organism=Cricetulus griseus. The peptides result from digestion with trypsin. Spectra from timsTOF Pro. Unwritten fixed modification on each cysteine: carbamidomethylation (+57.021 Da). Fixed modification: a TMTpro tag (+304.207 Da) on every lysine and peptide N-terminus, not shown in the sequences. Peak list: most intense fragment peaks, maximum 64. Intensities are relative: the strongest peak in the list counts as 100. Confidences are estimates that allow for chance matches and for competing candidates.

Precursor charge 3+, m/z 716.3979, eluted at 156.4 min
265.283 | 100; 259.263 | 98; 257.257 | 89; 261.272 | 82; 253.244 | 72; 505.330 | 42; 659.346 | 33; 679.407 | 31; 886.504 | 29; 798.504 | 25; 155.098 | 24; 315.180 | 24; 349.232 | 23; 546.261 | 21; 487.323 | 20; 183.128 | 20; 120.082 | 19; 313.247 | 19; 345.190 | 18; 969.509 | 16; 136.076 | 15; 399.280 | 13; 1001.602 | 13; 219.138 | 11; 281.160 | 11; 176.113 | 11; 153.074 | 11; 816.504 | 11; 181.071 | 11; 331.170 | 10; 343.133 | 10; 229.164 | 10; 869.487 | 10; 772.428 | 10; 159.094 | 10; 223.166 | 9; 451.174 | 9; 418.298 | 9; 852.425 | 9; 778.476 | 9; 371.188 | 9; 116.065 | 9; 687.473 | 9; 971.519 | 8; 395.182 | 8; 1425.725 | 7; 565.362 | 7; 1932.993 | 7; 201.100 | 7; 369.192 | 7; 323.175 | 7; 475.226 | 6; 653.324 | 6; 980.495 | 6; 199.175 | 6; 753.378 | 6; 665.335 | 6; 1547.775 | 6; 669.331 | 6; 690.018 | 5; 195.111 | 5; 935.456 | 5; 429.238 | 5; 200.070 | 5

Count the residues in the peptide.
17 amino acid residues.

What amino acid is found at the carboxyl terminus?
That is arginine (R).

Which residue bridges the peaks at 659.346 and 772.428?
The two peaks differ by 113.082; this matches leucine or isoleucine (L/I), residue mass 113.084.

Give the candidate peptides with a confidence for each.
LSPLTANLM(ox)NLLAENGR
P(correct): 99%

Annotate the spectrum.
505.330: b2
659.346: y6
798.504: b5-H2O
546.261: y5
487.323: b2-H2O
969.509: y9-CH4SO
1001.602: b7
816.504: b5
772.428: y7
418.298: b1
475.226: y4